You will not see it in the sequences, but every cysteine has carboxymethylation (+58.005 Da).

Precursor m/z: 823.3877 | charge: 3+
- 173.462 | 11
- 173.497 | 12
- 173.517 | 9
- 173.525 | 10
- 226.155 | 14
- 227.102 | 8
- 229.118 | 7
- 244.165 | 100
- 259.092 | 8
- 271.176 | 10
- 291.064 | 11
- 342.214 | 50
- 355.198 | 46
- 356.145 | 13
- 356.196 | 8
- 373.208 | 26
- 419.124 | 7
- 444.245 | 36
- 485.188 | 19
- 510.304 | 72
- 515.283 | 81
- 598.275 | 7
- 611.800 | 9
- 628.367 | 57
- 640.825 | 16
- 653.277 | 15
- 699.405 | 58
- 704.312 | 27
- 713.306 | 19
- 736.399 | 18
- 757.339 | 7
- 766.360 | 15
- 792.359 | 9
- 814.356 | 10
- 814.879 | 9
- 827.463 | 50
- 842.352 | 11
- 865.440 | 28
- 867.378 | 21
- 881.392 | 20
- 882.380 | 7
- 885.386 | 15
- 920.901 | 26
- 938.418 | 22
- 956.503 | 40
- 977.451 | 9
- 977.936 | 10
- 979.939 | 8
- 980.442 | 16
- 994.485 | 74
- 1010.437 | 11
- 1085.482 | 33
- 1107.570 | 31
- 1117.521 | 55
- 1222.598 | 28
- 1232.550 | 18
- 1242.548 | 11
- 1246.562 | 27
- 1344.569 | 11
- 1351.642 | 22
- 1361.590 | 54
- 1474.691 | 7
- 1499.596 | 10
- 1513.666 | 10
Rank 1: KAAAPAPEEELDECEQALAAEPK (0.99)
Mods: only the fixed ones
Explained intensity: 77%
Neutral mass: 2467.141 Da
Ions assigned: 226.155 [y2-H2O], 227.102 [PE internal], 229.118 [LD internal], 244.165 [y2], 259.092 [EE internal], 271.176 [b3], 291.064 [EC internal], 342.214 [b4], 355.198 [y3-H2O], 356.145 [PEE internal], 373.208 [y3], 419.124 [CEQ internal], 444.245 [y4], 485.188 [PEEE internal], 510.304 [b6], 515.283 [y5], 598.275 [PEEEL internal], 611.800 [b12^2+], 628.367 [y6], 653.277 [PAPEEE internal], 699.405 [y7], 736.399 [b8], 827.463 [y8], 865.440 [b9], 885.386 [b16^2+], 920.901 [b17^2+], 956.503 [y9], 977.451 [b18^2+], 979.939 [y17^2+], 980.442 [y17^2+ isotope], 994.485 [b10], 1107.570 [b11], 1117.521 [y10], 1222.598 [b12], 1246.562 [y11], 1344.569 [y12-NH3], 1351.642 [b13], 1361.590 [y12]

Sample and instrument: The sample comes from Sus scrofa. Vocal fold dECM made by NaCl lysis, nuclease and isopropanol washes, then cryomilling. Lysates run as a single stacking gel band, reduced with DTT, alkylated with iodoacetic acid, trypsin digested. Nano-LC C18 3 h gradient, Orbitrap Fusion, HCD top speed. Sample details: material: vocal fold; treatment: native (not decellularized). Digestion protease: trypsin. Tandem mass spectra were obtained on Orbitrap Fusion.